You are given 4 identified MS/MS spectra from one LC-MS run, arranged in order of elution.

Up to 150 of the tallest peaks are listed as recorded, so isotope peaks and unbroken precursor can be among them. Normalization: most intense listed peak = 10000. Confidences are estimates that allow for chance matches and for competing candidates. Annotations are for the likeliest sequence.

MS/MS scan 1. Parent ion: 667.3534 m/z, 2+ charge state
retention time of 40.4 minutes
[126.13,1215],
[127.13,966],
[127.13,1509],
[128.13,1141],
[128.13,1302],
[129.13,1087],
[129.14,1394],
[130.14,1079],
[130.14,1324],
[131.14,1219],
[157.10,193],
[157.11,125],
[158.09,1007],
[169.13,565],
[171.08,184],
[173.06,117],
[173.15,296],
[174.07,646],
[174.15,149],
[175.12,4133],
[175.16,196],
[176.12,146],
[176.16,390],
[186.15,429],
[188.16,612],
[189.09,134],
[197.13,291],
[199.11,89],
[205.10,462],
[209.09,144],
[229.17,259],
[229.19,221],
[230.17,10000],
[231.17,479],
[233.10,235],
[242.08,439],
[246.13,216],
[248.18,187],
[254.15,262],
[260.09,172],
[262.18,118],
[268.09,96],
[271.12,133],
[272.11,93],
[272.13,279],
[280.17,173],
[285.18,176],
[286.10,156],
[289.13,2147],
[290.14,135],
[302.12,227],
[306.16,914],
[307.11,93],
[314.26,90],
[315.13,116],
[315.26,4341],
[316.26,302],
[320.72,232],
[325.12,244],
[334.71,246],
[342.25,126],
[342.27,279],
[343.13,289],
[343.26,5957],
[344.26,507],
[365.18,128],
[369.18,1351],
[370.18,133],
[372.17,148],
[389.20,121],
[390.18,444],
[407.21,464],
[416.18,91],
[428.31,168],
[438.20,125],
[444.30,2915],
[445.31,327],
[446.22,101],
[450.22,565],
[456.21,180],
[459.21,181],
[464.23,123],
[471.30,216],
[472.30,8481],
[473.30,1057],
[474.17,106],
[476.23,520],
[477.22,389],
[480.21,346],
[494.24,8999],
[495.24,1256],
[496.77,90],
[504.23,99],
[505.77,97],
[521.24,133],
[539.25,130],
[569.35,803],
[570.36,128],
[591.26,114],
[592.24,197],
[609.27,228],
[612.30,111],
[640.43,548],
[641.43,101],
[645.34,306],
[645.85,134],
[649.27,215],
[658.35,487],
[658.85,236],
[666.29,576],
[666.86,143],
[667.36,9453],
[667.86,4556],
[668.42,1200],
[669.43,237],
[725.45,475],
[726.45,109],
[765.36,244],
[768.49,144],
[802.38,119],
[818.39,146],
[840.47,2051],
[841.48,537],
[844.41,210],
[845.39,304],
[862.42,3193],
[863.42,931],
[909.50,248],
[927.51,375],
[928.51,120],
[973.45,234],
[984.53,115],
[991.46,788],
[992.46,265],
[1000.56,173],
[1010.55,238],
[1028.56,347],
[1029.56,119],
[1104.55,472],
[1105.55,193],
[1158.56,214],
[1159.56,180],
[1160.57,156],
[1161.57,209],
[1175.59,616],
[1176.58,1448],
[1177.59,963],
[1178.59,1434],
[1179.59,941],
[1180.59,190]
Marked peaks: {"175.12": "y(1) +R", "306.16": "y(2) +M", "407.21": "y(3) +T", "494.24": "y(4) +S", "609.27": "y(5) +D", "765.36": "y(7) +VG", "862.42": "y(8) +P", "991.46": "y(9) +E", "343.26": "b(1) +[+229.1629]-L", "472.30": "b(2) +E", "569.35": "b(3) +P", "725.45": "b(5) +VG", "840.47": "b(6) +D", "927.51": "b(7) +S", "1028.56": "b(8) +T", "157.11": "y(1)-18", "158.09": "y(1)-17", "289.13": "y(2)-17", "389.20": "y(3)-18", "390.18": "y(3)-17", "476.23": "y(4)-18", "477.22": "y(4)-17", "591.26": "y(5)-18", "592.24": "y(5)-17", "649.27": "y(6)-17", "844.41": "y(8)-18", "845.39": "y(8)-17", "973.45": "y(9)-18", "909.50": "b(7)-18", "1010.55": "b(8)-18", "315.26": "a(1)", "444.30": "a(2)", "1000.56": "a(8)", "658.35": "parent-18^2+", "667.36": "parent^2+", "157.10": "internal VG", "169.13": "internal PV-28", "171.08": "internal ST-18", "173.06": "internal GD", "189.09": "internal ST", "197.13": "internal PV", "205.10": "internal TM-28", "233.10": "internal TM", "242.08": "internal GDS-18", "254.15": "internal PVG", "260.09": "internal GDS", "272.13": "internal VGD", "369.18": "internal PVGD", "456.21": "internal PVGDS", "230.17": "whole tag", "126.13": "tag reporter", "127.13": "tag reporter", "127.13": "tag reporter", "128.13": "tag reporter", "128.13": "tag reporter", "129.13": "tag reporter", "129.14": "tag reporter", "130.14": "tag reporter", "130.14": "tag reporter", "131.14": "tag reporter", "176.12": "y(1) iso1", "231.17": "whole tag iso1", "290.14": "y(2)-17 iso1", "316.26": "a(1) iso1", "344.26": "b(1) iso1", "370.18": "internal PVGD iso1", "445.31": "a(2) iso1", "473.30": "b(2) iso1", "495.24": "y(4) iso1", "570.36": "b(3) iso1", "658.85": "parent-18^2+ iso1", "667.86": "parent^2+ iso1", "726.45": "b(5) iso1", "841.48": "b(6) iso1", "863.42": "y(8) iso1", "928.51": "b(7) iso1", "992.46": "y(9) iso1", "1029.56": "b(8) iso1"}
Peptide matches:
* [+229.1629]-LEPVGDSTMR, 0.99
Modified residues: a TMT 6/10/11-plex tag on the N-terminus
Precursor error: +0.9 ppm
Share of listed intensity explained: 83%
Bond coverage: 8 of 9
Observed mass: 1332.692 Da
Residues whose order the peaks leave open: V4-G5

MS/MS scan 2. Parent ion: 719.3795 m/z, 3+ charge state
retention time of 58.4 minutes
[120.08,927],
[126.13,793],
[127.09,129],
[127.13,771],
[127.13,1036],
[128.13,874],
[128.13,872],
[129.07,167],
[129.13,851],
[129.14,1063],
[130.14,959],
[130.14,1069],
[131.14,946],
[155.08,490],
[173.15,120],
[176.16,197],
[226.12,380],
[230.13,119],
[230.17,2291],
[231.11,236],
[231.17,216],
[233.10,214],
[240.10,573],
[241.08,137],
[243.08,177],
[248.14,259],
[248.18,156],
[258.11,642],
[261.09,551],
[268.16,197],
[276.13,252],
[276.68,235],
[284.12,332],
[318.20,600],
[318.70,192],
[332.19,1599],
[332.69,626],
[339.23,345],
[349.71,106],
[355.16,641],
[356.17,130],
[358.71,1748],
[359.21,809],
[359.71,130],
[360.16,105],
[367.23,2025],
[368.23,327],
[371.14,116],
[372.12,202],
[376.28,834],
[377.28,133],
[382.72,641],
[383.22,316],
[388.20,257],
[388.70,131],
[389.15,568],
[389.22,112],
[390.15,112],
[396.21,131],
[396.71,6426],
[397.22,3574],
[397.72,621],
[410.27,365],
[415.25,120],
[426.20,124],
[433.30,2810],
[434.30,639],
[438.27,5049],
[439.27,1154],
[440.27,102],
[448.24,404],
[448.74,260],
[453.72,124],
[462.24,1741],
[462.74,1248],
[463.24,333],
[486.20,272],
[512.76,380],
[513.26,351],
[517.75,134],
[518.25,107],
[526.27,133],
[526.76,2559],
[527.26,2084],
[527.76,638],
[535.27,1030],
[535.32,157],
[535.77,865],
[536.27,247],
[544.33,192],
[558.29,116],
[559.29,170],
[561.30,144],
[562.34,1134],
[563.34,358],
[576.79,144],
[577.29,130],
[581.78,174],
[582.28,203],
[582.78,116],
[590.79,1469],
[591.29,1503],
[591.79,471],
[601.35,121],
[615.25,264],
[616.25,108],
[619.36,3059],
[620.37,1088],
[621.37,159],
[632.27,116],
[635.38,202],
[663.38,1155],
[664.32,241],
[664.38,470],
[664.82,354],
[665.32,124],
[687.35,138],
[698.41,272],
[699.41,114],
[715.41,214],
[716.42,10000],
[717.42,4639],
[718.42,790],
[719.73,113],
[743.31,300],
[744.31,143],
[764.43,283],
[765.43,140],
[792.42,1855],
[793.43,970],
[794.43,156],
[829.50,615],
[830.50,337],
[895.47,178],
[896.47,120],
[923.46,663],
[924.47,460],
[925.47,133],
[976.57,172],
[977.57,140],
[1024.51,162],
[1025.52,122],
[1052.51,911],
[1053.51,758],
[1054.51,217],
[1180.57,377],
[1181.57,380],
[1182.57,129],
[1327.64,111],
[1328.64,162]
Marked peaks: {"376.28": "y(1) +K[+229.1629]", "433.30": "y(2) +G", "562.34": "y(3) +E", "619.36": "y(4) +G", "716.42": "y(5) +P", "358.71": "y(5)^2+", "829.50": "y(6) +L", "415.25": "y(6)^2+", "976.57": "y(7) +F", "367.23": "b(1) +[+229.1629]-H", "438.27": "b(2) +A", "535.32": "b(3) +P", "268.16": "b(3)^2+", "663.38": "b(4) +Q", "332.19": "b(4)^2+", "792.42": "b(5) +E", "396.71": "b(5)^2+", "923.46": "b(6) +M", "462.24": "b(6)^2+", "1052.51": "b(7) +E", "526.76": "b(7)^2+", "1180.57": "b(8) +Q", "590.79": "b(8)^2+", "1327.64": "b(9) +F", "664.32": "b(9)^2+", "544.33": "y(3)-18", "601.35": "y(4)-18", "698.41": "y(5)-18", "349.71": "y(5)-18^2+", "388.20": "b(5)-17^2+", "453.72": "b(6)-17^2+", "517.75": "b(7)-18^2+", "581.78": "b(8)-18^2+", "339.23": "a(1)", "410.27": "a(2)", "635.38": "a(4)", "764.43": "a(5)", "895.47": "a(6)", "1024.51": "a(7)", "127.09": "internal PG-28", "155.08": "internal PG", "226.12": "internal PQ", "233.10": "internal EM-28", "240.10": "internal QE-18", "243.08": "internal EM-18", "248.14": "internal QF-28", "258.11": "internal QE", "261.09": "internal EM", "276.13": "internal QF", "284.12": "internal PGE", "355.16": "internal PQE", "371.14": "internal QEM-18", "389.15": "internal QEM", "389.22": "internal QFL", "426.20": "internal APQE", "486.20": "internal PQEM", "615.25": "internal PQEME", "743.31": "internal PQEMEQ", "120.08": "imm F", "230.17": "whole tag", "126.13": "tag reporter", "127.13": "tag reporter", "127.13": "tag reporter", "128.13": "tag reporter", "128.13": "tag reporter", "129.13": "tag reporter", "129.14": "tag reporter", "130.14": "tag reporter", "130.14": "tag reporter", "131.14": "tag reporter", "231.17": "whole tag iso1", "332.69": "b(4)^2+ iso1", "356.17": "internal PQE iso1", "359.21": "y(5)^2+ iso1", "359.71": "y(5)^2+ iso2", "368.23": "b(1) iso1", "377.28": "y(1) iso1", "388.70": "b(5)-17^2+ iso1", "390.15": "internal QEM iso1", "397.22": "b(5)^2+ iso1", "397.72": "b(5)^2+ iso2", "434.30": "y(2) iso1", "439.27": "b(2) iso1", "440.27": "b(2) iso2", "462.74": "b(6)^2+ iso1", "463.24": "b(6)^2+ iso2", "518.25": "b(7)-18^2+ iso1", "527.26": "b(7)^2+ iso1", "527.76": "b(7)^2+ iso2", "563.34": "y(3) iso1", "582.28": "b(8)-18^2+ iso1", "591.29": "b(8)^2+ iso1", "591.79": "b(8)^2+ iso2", "616.25": "internal PQEME iso1", "620.37": "y(4) iso1", "621.37": "y(4) iso2", "664.38": "b(4) iso1", "664.82": "b(9)^2+ iso1", "665.32": "b(9)^2+ iso2", "699.41": "y(5)-18 iso1", "717.42": "y(5) iso1", "718.42": "y(5) iso2", "744.31": "internal PQEMEQ iso1", "765.43": "a(5) iso1", "793.43": "b(5) iso1", "794.43": "b(5) iso2", "830.50": "y(6) iso1", "896.47": "a(6) iso1", "924.47": "b(6) iso1", "925.47": "b(6) iso2", "977.57": "y(7) iso1", "1025.52": "a(7) iso1", "1053.51": "b(7) iso1", "1054.51": "b(7) iso2", "1181.57": "b(8) iso1", "1182.57": "b(8) iso2", "1328.64": "b(9) iso1"}
Peptide matches:
* [+229.1629]-HAPQEMEQFLPGEGK[+229.1629], 0.99
Modified residues: a TMT 6/10/11-plex tag on the N-terminus and a TMT 6/10/11-plex tag on K15
Precursor error: +1.3 ppm
Share of listed intensity explained: 92%
Bond coverage: 14 of 14
Observed mass: 2155.117 Da
Residues whose order the peaks leave open: none

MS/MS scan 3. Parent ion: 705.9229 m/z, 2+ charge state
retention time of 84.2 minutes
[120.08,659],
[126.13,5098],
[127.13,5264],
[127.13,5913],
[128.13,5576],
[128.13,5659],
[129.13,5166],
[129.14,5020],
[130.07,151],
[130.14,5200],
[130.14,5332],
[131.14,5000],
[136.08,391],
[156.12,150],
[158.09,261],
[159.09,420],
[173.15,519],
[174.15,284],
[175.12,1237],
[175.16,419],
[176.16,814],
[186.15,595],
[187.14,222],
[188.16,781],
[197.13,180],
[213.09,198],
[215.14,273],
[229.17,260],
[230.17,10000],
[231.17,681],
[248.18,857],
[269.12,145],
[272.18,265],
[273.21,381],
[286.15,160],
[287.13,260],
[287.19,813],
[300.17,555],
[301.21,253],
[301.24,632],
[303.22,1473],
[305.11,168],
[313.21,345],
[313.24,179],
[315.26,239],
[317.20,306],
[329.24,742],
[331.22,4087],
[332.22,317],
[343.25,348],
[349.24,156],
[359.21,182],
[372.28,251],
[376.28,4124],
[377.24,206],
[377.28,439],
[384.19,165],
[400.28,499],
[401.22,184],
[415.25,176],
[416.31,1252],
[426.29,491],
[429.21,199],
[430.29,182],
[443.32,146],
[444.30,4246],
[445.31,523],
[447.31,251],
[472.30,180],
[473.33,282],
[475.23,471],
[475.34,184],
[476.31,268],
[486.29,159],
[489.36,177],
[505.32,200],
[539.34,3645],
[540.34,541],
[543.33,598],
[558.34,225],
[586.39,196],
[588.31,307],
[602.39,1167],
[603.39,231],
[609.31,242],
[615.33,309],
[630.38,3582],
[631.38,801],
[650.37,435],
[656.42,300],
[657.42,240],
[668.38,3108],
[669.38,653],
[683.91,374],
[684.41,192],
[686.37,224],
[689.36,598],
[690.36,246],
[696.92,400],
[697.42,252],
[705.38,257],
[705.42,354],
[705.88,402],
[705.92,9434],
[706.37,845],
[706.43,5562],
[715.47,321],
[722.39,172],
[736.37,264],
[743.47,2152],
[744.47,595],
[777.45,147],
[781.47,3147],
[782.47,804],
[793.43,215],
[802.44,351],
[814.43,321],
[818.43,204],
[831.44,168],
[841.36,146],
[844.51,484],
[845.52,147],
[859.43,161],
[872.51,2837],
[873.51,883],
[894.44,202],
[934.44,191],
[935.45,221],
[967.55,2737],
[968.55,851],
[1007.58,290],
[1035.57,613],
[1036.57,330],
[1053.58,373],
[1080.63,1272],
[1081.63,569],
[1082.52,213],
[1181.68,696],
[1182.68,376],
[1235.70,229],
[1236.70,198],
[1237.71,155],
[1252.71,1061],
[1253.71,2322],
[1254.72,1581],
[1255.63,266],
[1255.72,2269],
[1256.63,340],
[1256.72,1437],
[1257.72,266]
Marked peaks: {"376.28": "y(1) +K[+229.1629]", "539.34": "y(2) +Y", "668.38": "y(3) +E", "781.47": "y(4) +L", "967.55": "y(5) +W", "1080.63": "y(6) +L", "331.22": "b(1) +[+229.1629]-T", "444.30": "b(2) +L", "630.38": "b(3) +W", "743.47": "b(4) +L", "872.51": "b(5) +E", "1035.57": "b(6) +Y", "650.37": "y(3)-18", "426.29": "b(2)-18", "303.22": "a(1)", "416.31": "a(2)", "602.39": "a(3)", "715.47": "a(4)", "844.51": "a(5)", "1007.58": "a(6)", "696.92": "parent-18^2+", "705.92": "parent^2+", "272.18": "internal LW-28", "300.17": "internal LW", "429.21": "internal WLE", "136.08": "imm Y", "159.09": "imm W", "230.17": "whole tag", "126.13": "tag reporter", "127.13": "tag reporter", "127.13": "tag reporter", "128.13": "tag reporter", "128.13": "tag reporter", "129.13": "tag reporter", "129.14": "tag reporter", "130.14": "tag reporter", "130.14": "tag reporter", "131.14": "tag reporter", "231.17": "whole tag iso1", "332.22": "b(1) iso1", "377.28": "y(1) iso1", "445.31": "b(2) iso1", "540.34": "y(2) iso1", "603.39": "a(3) iso1", "631.38": "b(3) iso1", "669.38": "y(3) iso1", "697.42": "parent-18^2+ iso1", "706.43": "parent^2+ iso1", "744.47": "b(4) iso1", "782.47": "y(4) iso1", "845.52": "a(5) iso1", "873.51": "b(5) iso1", "968.55": "y(5) iso1", "1036.57": "b(6) iso1", "1081.63": "y(6) iso1"}
Peptide matches:
* [+229.1629]-TLWLEYK[+229.1629], 0.99
Modified residues: a TMT 6/10/11-plex tag on the N-terminus and a TMT 6/10/11-plex tag on K7
Precursor error: -0.8 ppm
Share of listed intensity explained: 78%
Bond coverage: 6 of 6
Observed mass: 1409.831 Da
Residues whose order the peaks leave open: none

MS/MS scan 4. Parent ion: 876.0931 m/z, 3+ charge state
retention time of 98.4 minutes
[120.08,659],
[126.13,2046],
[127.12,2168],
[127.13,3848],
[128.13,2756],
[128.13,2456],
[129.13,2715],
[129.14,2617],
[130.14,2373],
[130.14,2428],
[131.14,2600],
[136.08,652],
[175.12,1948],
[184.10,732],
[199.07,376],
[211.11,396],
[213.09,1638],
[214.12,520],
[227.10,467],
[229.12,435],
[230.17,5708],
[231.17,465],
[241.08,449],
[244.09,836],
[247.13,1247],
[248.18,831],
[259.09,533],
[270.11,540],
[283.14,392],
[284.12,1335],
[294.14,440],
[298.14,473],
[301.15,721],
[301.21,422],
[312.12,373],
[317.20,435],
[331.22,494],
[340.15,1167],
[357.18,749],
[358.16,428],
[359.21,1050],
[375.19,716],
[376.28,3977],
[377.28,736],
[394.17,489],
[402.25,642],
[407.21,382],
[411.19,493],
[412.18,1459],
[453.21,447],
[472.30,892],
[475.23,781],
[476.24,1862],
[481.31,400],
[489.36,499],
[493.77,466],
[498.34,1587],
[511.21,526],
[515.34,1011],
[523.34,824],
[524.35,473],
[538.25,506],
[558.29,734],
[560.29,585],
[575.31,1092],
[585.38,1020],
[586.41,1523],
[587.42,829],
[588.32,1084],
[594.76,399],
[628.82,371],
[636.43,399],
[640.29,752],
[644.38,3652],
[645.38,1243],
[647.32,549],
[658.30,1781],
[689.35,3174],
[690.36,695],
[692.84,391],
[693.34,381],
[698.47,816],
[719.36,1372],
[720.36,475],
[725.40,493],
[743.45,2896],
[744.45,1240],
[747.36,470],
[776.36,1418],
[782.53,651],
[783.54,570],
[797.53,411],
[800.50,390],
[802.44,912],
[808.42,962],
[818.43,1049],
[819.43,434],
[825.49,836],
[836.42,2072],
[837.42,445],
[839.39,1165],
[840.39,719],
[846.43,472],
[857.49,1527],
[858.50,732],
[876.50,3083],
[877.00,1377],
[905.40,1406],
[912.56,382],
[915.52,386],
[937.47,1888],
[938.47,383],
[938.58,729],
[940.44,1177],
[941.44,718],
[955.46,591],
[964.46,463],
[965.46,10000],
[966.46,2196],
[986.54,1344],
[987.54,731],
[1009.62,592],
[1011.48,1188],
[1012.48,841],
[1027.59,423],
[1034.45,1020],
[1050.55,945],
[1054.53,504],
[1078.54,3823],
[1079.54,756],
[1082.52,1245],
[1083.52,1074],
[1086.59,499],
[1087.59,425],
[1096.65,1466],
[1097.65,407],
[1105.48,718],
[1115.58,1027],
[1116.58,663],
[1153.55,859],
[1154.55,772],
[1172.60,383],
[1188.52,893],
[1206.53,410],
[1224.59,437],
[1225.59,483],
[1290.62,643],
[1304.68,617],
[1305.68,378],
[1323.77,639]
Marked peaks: {"175.12": "y(1) +R", "407.21": "y(3) +MT", "538.25": "y(4) +M", "839.39": "y(7) +GMI", "940.44": "y(8) +T", "1011.48": "y(9) +A", "1082.52": "y(10) +A", "1153.55": "y(11) +A", "1224.59": "y(12) +A", "301.21": "b(1) +[+229.1629]-A", "402.25": "b(2) +T", "515.34": "b(3) +I", "644.38": "b(4) +E", "743.45": "b(5) +V", "857.49": "b(6) +N", "986.54": "b(7) +E", "1115.58": "b(8) +E", "1172.60": "b(9) +G", "230.17": "whole tag", "126.13": "tag reporter", "127.12": "tag reporter", "127.13": "tag reporter", "128.13": "tag reporter", "128.13": "tag reporter", "129.13": "tag reporter", "129.14": "tag reporter", "130.14": "tag reporter", "130.14": "tag reporter", "131.14": "tag reporter", "231.17": "whole tag iso1", "645.38": "b(4) iso1", "744.45": "b(5) iso1", "840.39": "y(7) iso1", "858.50": "b(6) iso1", "941.44": "y(8) iso1", "987.54": "b(7) iso1", "1012.48": "y(9) iso1", "1083.52": "y(10) iso1", "1116.58": "b(8) iso1", "1154.55": "y(11) iso1", "1225.59": "y(12) iso1"}
Peptide matches:
* [+229.1629]-ATIEVNEEGTEAAAATGMIMMTR, 0.99
Modified residues: a TMT 6/10/11-plex tag on the N-terminus
Precursor error: -2.9 ppm
Share of listed intensity explained: 38%
Bond coverage: 18 of 22
Observed mass: 2625.257 Da
Residues whose order the peaks leave open: T10-E11, G17-I19, M21-T22

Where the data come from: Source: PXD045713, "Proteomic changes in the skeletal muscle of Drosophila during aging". The sample under study is from Drosophila melanogaster. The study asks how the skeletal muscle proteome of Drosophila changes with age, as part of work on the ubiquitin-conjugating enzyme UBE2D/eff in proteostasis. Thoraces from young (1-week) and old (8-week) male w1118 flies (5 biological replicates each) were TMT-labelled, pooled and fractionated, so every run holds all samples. Recorded for this sample: run type: fraction series; strain: w1118; material: thorax (skeletal muscle), male; mixed conditions: age 1 week and 8 weeks; fraction: 11. Protease: trypsin. The fragmentation method was HCD, and the measurements were made on Orbitrap Fusion.